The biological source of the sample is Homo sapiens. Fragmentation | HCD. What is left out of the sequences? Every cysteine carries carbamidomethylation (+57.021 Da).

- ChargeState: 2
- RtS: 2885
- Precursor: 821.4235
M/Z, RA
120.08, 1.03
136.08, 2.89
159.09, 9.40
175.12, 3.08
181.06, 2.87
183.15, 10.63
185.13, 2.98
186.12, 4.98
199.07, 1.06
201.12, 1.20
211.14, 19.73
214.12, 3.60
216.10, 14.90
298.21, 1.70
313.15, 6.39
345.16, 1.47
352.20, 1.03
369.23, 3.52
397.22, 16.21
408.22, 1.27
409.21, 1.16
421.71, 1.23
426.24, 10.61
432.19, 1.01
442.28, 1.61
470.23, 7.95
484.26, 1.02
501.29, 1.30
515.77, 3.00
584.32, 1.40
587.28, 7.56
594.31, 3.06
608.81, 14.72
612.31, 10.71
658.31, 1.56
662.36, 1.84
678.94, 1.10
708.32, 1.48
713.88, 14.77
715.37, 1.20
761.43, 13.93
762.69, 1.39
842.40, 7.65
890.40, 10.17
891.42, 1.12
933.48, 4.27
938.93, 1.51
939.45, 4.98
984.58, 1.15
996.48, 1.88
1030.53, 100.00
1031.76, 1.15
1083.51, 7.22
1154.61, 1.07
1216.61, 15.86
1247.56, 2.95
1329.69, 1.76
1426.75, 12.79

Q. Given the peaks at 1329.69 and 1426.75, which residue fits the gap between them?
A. Delta = 97.06; match: proline (P) (residue mass 97.05).

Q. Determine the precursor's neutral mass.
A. Taking the proton mass 1.00728 off the m/z and then multiplying by 2 gives 1640.832 Da.

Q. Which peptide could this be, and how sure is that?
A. SQPLWPGDVGYGPLR, firm

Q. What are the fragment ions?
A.
175.12 → y1+
442.28 → y4+
662.36 → y6+
761.43 → y7+
933.48 → y9+
1030.53 → y10+
515.77 → y10++
1216.61 → y11+
608.81 → y11++
1329.69 → y12+
1426.75 → y13+
713.88 → y13++
216.10 → b2+
313.15 → b3+
426.24 → b4+
612.31 → b5+
199.07 → b2-NH3+
408.22 → b4-H2O+
409.21 → b4-NH3+
594.31 → b5-H2O+
584.32 → a5+
183.15 → int PL-CO
211.14 → int PL
397.22 → int PLW
136.08 → immonium Y
159.09 → immonium W

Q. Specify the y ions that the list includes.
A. y1, y4, y6, y7, y9, y10, y11, y12 and y13.